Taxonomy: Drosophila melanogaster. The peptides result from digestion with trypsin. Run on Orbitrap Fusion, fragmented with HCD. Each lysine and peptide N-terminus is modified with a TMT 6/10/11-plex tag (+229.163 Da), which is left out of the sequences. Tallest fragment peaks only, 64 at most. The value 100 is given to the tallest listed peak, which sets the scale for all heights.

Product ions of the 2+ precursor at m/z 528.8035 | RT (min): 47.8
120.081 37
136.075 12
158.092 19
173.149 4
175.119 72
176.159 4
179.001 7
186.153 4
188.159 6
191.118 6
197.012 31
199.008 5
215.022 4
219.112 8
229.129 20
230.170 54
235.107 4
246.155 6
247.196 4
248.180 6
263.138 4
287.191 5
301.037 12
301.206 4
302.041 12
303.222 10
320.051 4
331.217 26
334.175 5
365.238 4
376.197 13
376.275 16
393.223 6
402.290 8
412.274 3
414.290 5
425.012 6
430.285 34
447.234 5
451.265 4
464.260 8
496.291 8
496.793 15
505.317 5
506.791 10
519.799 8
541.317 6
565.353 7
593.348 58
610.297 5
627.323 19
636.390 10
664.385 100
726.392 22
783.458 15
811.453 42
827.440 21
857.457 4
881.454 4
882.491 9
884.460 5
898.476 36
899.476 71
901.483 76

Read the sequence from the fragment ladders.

With m/z 528.8035 and charge 2+, the precursor has a neutral mass of 1055.592 Da.

y ions, from the C-terminus, starting at water plus a proton (19.018):
y1 175.119: +156.101 = R
y2 246.155: +71.036 = A
y3 393.223: +147.068 = F
y4 464.260: +71.037 = A
y5 627.323: +163.063 = Y
y6 726.392: +99.069 = V
Subtracting the last y ion from MH+: 330.21 = T with the terminal +229.16

Starting from a proton (1.007), the b series reads from the N-terminus:
b1 331.217: +330.210 = T with the terminal +229.16
b2 430.285: +99.068 = V
b3 593.348: +163.063 = Y
b4 664.385: +71.037 = A
b5 811.453: +147.068 = F
b6 882.491: +71.038 = A
From: last b ion; to: whole peptide (MH+ - H2O); difference: 156.10 = R

It matches TVYAFAR, which is 1055.597 Da by calculation.

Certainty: very strong, 99%
Marked peaks:
  175.119 y1
  246.155 y2
  393.223 y3
  464.260 y4
  627.323 y5
  726.392 y6
  331.217 b1
  430.285 b2
  593.348 b3
  664.385 b4
  811.453 b5
  882.491 b6
  158.092 y1-17
  229.129 y2-17
  376.197 y3-17
  447.234 y4-17
  610.297 y5-17
  412.274 b2-18
  303.222 a1
  402.290 a2
  565.353 a3
  636.390 a4
  783.458 a5
  519.799 parent-18^2
  191.118 internal AF-28
  219.112 internal AF
  235.107 internal YA
  263.138 internal VY
  334.175 internal VYA
  120.081 imm. F
  136.075 imm. Y
  230.170 cleaved tag